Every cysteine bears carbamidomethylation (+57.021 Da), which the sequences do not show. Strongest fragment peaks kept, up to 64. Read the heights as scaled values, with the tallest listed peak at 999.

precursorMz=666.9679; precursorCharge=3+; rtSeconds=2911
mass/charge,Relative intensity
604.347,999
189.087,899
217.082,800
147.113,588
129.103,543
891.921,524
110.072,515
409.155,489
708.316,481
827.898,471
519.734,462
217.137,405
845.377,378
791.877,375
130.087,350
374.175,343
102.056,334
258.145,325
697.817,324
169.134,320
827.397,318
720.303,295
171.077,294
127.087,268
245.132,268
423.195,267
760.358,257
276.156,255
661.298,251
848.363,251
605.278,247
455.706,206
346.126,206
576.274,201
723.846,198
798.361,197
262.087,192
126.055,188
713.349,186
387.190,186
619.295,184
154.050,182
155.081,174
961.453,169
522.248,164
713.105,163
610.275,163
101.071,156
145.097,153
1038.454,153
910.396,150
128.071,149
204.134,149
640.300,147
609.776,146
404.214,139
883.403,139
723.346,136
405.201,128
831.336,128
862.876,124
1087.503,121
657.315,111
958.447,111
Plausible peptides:
1) SEEAHRAEQLQDAEEEK, very strong, 99%
Formula: C80H127N25O35
Theoretical neutral mass: 1997.8926 Da
Mass error: -5.4 ppm
Intensity explained: 59%
Backbone bonds with an ion: 13 of 16
Protein match: Thioredoxin-related transmembrane protein 4 (TMX4, Q9H1E5)
Location: 232-248
Taxon: Homo sapiens
Observed mass: 1997.882 Da
Order taken from the database: S1-E2, R6-A7, A13-E14
Peak identities: 101.071 -> Q immonium | 102.056 -> E immonium | 110.072 -> H immonium | 129.103 -> y1-H2O | 130.087 -> y1-NH3 | 147.113 -> y1 | 189.087 -> a2 | 217.082 -> b2 | 258.145 -> y2-H2O | 276.156 -> y2 | 346.126 -> b3 | 387.190 -> y3-H2O | 405.201 -> y3 | 455.706 -> b8²⁺ | 519.734 -> b9²⁺ | 576.274 -> b10²⁺ | 605.278 -> y5 | 609.776 -> y10²⁺ | 610.275 -> y10²⁺ M+1 | 640.300 -> b11²⁺ | 661.298 -> p-NH3³⁺ | 697.817 -> b12²⁺ | 720.303 -> y6 | 723.346 -> y12²⁺ | 723.846 -> y12²⁺ M+1 | 791.877 -> y13²⁺ | 827.397 -> y14²⁺ | 827.898 -> y14²⁺ M+1 | 831.336 -> y7-NH3 | 848.363 -> y7 | 883.403 -> y15-NH3²⁺ | 891.921 -> y15²⁺ | 910.396 -> b8 | 961.453 -> y8 | 1038.454 -> b9

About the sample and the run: Biological source: Homo sapiens. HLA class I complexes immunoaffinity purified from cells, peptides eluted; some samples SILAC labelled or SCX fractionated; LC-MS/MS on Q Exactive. How were the ions fragmented? By HCD.